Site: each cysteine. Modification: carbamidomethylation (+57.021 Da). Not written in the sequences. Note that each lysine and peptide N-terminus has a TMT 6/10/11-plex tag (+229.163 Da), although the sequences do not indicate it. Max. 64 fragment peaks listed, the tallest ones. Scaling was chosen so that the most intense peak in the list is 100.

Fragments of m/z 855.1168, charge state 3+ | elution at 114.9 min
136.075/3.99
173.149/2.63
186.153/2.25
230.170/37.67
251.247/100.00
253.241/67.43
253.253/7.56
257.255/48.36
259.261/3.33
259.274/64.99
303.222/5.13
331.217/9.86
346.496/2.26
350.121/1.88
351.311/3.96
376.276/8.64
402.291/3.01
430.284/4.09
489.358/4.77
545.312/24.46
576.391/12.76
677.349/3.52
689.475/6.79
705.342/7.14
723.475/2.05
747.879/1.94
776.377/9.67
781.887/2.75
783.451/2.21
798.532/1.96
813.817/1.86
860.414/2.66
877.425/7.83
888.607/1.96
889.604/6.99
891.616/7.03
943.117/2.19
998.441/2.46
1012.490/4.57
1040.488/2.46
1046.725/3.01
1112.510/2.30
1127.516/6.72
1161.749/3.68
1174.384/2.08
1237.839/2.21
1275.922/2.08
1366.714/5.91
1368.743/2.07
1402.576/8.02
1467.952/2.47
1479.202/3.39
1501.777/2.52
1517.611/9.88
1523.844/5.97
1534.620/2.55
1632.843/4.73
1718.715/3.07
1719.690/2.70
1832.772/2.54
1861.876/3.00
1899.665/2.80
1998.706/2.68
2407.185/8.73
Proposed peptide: TVDCATYSCDDKLSIK - very high, 99%
PTMs: only the fixed ones
Precursor error: +0.3 ppm
Matched intensity: 33%
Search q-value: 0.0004
Species: Mytilus galloprovincialis
Stretches of unproven order: C9-D10
Labelled peaks:
ion	m/z
y1	376.276
y2	489.358
y3	576.391
y4	689.475
y5	1046.725
y6	1161.749
y9	1523.844
b1	331.217
b2	430.284
b3	545.312
b4	705.342
b5	776.377
b6	877.425
b7	1040.488
b8	1127.516
b10	1402.576
b11	1517.611
a1	303.222
a2	402.291
a4	677.349
a7	1012.490
Imm-Y	136.075
intact tag	230.170

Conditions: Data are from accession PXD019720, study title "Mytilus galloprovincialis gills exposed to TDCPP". Source species: Mytilus galloprovincialis. Sample details: run type: fraction series; material: gills; mixed conditions: control, solvent control (acetone) and TDCPP 10 µg/L at 7 and 28 days; extract: high pH reversed-phase peptide fraction; fraction: fraction 5. Digestion protease: trypsin. Instrument | LTQ Orbitrap Elite.